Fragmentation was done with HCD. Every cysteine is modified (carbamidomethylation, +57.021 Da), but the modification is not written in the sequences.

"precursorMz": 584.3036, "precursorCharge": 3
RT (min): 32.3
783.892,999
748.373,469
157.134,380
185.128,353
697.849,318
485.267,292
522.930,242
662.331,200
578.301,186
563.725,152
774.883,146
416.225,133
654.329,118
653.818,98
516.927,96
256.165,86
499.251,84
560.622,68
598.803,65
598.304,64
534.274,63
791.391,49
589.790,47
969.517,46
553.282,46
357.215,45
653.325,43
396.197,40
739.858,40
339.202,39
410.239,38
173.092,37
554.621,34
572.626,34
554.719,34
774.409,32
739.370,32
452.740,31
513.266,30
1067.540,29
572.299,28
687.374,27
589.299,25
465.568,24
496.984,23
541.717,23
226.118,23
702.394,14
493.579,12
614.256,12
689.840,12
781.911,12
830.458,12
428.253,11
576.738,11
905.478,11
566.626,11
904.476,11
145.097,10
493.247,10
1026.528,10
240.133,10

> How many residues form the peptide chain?
It contains 16 residues.

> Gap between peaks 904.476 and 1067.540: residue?
The residue mass of tyrosine (Y) is 163.063, which matches the gap of 163.064.

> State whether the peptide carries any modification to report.
Negative.

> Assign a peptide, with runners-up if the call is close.
ALATAQQYLHTHPSGR [0.99]

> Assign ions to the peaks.
m/z 145.097: AT-CO internal
m/z 157.134: a2+
m/z 173.092: AT internal
m/z 185.128: b2+
m/z 256.165: b3+
m/z 339.202: b4-H2O+
m/z 357.215: b4+
m/z 396.197: y7++
m/z 410.239: b5-H2O+
m/z 416.225: y4+
m/z 428.253: b5+
m/z 452.740: y8++
m/z 499.251: y13+++
m/z 522.930: y14+++
m/z 534.274: y9++
m/z 553.282: y5+
m/z 560.622: y15+++
m/z 578.301: parent-H2O+++
m/z 589.299: y10-H2O++
m/z 589.790: y10-NH3++
m/z 598.304: y10++
m/z 598.803: y10++ M+1
m/z 653.325: y11-H2O++
m/z 653.818: y11-NH3++
m/z 654.329: y6+
m/z 662.331: y11++
m/z 697.849: y12++
m/z 739.370: y13-H2O++
m/z 739.858: y13-NH3++
m/z 748.373: y13++
m/z 774.883: y14-H2O++
m/z 783.892: y14++
m/z 791.391: y7+
m/z 904.476: y8+
m/z 905.478: y8+ M+1
m/z 1067.540: y9+